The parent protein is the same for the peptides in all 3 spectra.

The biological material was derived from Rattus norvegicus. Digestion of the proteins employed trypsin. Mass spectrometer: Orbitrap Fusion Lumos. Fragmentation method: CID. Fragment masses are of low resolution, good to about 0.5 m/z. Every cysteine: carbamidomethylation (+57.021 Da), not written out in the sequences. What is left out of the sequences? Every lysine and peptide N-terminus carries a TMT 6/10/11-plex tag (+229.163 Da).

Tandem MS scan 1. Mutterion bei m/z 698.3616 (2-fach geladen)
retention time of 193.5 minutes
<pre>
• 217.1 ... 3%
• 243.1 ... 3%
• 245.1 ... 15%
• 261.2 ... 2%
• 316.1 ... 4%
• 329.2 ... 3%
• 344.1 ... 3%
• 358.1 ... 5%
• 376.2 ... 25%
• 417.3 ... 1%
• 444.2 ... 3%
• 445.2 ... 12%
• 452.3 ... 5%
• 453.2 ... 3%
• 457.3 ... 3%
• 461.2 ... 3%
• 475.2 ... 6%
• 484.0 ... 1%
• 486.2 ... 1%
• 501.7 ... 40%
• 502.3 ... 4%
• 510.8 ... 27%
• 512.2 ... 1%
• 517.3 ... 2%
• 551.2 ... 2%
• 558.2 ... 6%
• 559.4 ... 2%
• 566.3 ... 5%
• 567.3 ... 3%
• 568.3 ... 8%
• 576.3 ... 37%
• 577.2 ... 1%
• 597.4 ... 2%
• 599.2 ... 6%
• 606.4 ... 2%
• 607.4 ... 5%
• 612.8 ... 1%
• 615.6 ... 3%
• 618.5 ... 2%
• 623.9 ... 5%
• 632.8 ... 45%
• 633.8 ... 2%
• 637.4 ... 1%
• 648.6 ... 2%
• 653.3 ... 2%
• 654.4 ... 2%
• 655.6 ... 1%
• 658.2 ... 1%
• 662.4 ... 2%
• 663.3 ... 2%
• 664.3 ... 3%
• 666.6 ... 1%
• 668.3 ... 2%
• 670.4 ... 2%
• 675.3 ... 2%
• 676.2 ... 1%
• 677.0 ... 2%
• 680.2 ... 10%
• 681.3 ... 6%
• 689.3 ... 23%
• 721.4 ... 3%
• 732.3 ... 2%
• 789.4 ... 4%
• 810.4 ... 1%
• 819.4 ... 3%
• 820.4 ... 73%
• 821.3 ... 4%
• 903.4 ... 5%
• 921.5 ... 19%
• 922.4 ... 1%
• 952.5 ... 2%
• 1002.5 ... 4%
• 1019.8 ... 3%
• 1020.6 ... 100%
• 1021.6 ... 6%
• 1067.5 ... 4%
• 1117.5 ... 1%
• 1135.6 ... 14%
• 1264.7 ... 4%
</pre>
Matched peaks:
261.2 → y2
376.2 → y3
475.2 → y4
576.3 → y5
675.3 → y6
732.3 → y7
789.4 → y8
1067.5 → y10
329.2 → b1
444.2 → b2
607.4 → b3
664.3 → b4
721.4 → b5
820.4 → b6
921.5 → b7
1020.6 → b8
1135.6 → b9
1264.7 → b10
243.1 → y2-H2O
358.1 → y3-H2O
457.3 → y4-H2O
558.2 → y5-H2O
903.4 → b7-H2O
1002.5 → b8-H2O
689.3 → prec-H2O++
577.2 → y5 iso1
676.2 → y6 iso1
821.3 → b6 iso1
922.4 → b7 iso1
1021.6 → b8 iso1
What it could be: {"VDYGGVTVDEL": "firm"}

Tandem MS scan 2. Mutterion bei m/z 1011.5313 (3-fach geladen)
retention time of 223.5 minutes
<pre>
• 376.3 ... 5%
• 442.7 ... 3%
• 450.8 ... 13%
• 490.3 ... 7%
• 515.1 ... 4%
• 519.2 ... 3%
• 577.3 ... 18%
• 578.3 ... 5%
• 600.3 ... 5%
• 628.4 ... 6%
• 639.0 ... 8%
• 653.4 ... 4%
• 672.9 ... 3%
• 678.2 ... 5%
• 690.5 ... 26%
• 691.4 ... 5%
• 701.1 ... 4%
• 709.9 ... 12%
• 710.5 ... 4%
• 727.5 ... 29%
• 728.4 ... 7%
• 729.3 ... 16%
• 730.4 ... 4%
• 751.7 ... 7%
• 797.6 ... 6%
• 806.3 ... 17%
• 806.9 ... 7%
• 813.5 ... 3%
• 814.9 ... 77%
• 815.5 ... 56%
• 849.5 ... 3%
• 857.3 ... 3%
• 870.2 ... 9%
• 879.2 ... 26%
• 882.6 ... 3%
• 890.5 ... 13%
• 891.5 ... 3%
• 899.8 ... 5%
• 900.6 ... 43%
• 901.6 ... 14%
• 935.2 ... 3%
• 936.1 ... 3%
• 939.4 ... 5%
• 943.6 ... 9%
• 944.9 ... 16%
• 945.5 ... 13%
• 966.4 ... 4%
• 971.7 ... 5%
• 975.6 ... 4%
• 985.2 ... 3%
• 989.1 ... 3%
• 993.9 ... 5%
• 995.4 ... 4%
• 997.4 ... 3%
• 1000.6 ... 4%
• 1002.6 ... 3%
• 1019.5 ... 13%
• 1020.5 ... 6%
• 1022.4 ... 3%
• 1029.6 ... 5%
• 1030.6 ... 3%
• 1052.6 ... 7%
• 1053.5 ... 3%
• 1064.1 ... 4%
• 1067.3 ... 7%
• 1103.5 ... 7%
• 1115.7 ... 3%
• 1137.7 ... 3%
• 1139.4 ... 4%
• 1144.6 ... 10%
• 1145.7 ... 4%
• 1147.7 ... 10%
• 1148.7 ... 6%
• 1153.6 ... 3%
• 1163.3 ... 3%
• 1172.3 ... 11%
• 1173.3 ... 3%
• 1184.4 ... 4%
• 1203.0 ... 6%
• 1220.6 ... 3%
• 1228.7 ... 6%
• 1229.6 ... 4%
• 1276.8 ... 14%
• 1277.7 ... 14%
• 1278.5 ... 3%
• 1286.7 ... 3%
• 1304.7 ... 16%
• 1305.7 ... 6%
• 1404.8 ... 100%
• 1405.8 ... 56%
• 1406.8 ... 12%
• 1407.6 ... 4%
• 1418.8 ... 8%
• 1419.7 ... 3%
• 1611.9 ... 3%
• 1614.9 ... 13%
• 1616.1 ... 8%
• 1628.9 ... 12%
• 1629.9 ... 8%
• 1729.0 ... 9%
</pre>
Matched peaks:
376.3 → y1
490.3 → y2
577.3 → y3
690.5 → y4
900.6 → y6
450.8 → y6++
1029.6 → y7
1144.6 → y8
1304.7 → y9
1418.8 → y10
709.9 → y10++
1628.9 → y12
814.9 → y12++
879.2 → y13++
943.6 → y14++
1153.6 → y17++
1203.0 → y18++
628.4 → b3
727.5 → b4
890.5 → b5
1019.5 → b6
1147.7 → b7
1276.8 → b8
639.0 → b8++
1404.8 → b9
1614.9 → b11
1729.0 → b12
944.9 → b13++
1115.7 → b16++
1172.3 → b17++
1228.7 → b18++
882.6 → y6-H2O
1286.7 → y9-H2O
870.2 → y13-H2O++
600.3 → a3
578.3 → y3 iso1
691.4 → y4 iso1
728.4 → b4 iso1
891.5 → b5 iso1
901.6 → y6 iso1
1020.5 → b6 iso1
1030.6 → y7 iso1
1145.7 → y8 iso1
1148.7 → b7 iso1
1277.7 → b8 iso1
1305.7 → y9 iso1
1405.8 → b9 iso1
1419.7 → y10 iso1
1629.9 → y12 iso1
What it could be: {"VWLVYEQEQPLNCDEPILSNK": "firm"}

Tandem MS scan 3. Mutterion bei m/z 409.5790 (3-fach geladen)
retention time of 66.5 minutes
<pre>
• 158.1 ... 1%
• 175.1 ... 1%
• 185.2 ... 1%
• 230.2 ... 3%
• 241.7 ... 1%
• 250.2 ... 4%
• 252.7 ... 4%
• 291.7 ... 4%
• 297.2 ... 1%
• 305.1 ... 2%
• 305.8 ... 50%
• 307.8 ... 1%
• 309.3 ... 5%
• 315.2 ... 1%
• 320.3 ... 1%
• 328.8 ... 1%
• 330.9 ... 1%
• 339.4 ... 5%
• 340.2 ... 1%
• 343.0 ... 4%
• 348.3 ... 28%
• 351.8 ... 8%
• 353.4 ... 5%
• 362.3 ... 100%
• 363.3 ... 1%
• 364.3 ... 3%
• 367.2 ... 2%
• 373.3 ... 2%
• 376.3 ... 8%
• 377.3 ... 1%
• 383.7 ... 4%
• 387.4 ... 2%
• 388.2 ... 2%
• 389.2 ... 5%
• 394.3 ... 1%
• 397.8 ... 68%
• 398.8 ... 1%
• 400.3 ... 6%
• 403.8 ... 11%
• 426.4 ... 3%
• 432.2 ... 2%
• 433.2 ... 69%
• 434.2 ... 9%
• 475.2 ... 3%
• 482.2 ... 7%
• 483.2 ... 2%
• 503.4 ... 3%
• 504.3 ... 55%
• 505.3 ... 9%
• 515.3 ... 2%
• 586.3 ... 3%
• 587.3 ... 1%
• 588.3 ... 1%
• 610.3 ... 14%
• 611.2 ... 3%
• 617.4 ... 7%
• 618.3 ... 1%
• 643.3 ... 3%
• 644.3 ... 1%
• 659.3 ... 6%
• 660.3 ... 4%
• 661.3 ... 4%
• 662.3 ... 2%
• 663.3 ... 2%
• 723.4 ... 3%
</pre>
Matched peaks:
376.3 → y1
433.2 → y2
504.3 → y3
617.4 → y4
309.3 → y4++
367.2 → b1
482.2 → b2
610.3 → b3
305.8 → b3++
723.4 → b4
362.3 → b4++
397.8 → b5++
426.4 → b6++
403.8 → prec-H2O+++
377.3 → y1 iso1
434.2 → y2 iso1
483.2 → b2 iso1
505.3 → y3 iso1
611.2 → b3 iso1
618.3 → y4 iso1
What it could be: {"HDQLAGK": "firm"}

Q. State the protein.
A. Phosphatidylethanolamine-binding protein 1 (Pebp1, P31044).

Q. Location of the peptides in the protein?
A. VDYGGVTVDEL (27-37), VWLVYEQEQPLNCDEPILSNK (121-141), HDQLAGK (181-187).

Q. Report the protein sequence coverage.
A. The sequence coverage is 39 of 187 residues, equal to 21%.